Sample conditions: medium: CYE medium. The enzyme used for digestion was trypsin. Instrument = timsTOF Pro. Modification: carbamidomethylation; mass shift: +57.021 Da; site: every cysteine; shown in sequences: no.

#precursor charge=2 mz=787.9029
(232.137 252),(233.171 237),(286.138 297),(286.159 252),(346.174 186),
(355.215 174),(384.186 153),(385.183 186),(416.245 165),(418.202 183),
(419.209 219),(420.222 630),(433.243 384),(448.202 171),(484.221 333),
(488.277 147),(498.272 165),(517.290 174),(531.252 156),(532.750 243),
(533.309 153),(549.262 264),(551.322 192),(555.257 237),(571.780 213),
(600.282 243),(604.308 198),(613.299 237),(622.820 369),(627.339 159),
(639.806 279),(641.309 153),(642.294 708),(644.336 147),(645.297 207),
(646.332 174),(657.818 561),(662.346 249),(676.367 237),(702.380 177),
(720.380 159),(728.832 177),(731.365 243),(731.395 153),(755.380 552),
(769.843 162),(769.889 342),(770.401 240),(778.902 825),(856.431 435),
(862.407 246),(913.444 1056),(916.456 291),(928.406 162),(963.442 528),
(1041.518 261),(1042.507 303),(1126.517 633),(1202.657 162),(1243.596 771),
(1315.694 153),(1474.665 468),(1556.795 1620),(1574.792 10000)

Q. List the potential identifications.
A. IFATTQGTLSHAN[Deamidated]GR
Est. probability: 90%
Other contenders: n/a

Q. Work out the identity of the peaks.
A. [(1574.792, "precursor"), (913.444, "y(9)"), (778.902, "precursor-H2O++"), (1243.596, "y(12)"), (642.294, "y(6)"), (657.818, "y(13)++"), (755.380, "y(7)"), (856.431, "y(8)"), (433.243, "b(4)"), (1041.518, "y(10)"), (232.137, "y(2)"), (662.346, "b(6)"), (731.365, "y(14)++"), (555.257, "y(5)"), (613.299, "y(12)-H2O++"), (571.780, "y(11)++"), (418.202, "y(4)"), (644.336, "b(6)-H2O")]

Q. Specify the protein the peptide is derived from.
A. TonB-linked outer membrane protein, SusC/RagA family (SAMN05444388_10228, A0A1M5IBV6), residues 477 to 491.